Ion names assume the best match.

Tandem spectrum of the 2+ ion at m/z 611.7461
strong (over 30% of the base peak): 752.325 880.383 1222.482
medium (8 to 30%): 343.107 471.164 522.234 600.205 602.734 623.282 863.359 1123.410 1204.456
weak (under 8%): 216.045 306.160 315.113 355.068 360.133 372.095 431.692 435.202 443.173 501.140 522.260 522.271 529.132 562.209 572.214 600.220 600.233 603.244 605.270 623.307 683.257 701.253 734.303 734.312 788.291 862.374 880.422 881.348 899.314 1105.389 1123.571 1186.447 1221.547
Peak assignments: 306.160 = y2 +MR, 435.202 = y3 +E, 522.234 = y4 +S, 623.282 = y5 +T, 752.325 = y6 +E, 880.383 = y7 +Q, 1123.410 = y8 +Y(ph), 562.209 = y8++, 343.107 = b2 +VY(ph), 471.164 = b3 +Q, 600.205 = b4 +E, 701.253 = b5 +T, 788.291 = b6 +S, 605.270 = y5-H2O, 734.312 = y6-H2O, 862.374 = y7-H2O, 863.359 = y7-NH3, 431.692 = y7-H2O++, 899.314 = b7-H2O, 315.113 = a2, 443.173 = a3, 572.214 = a4, 602.734 = precursor-H2O++, 1222.482 = precursor, 372.095 = int. Y(ph)Q, 501.140 = int. Y(ph)QE
Ranking:
1) VY(ph)QETSEMR | high, 99%
Formula: C47H76N13O21PS | Monoisotopic mass: 1221.4737 Da | Error: +3.2 ppm | Share of listed intensity explained: 84% | Cleavages seen: 7 of 8 | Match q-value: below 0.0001 | Source protein: Myeloid leukemia factor 2 (MLF2, Q15773) | Organism: Homo sapiens | Precursor neutral mass: 1221.478 Da | Order taken from the database: M8-R9

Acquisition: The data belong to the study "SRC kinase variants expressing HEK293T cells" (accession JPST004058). The sample was obtained from Homo sapiens. Experimental condition: strain: HEK293T; material: cell lysate; extract: TiO2 phosphopeptide enrichment. Proteolysis was carried out with trypsin.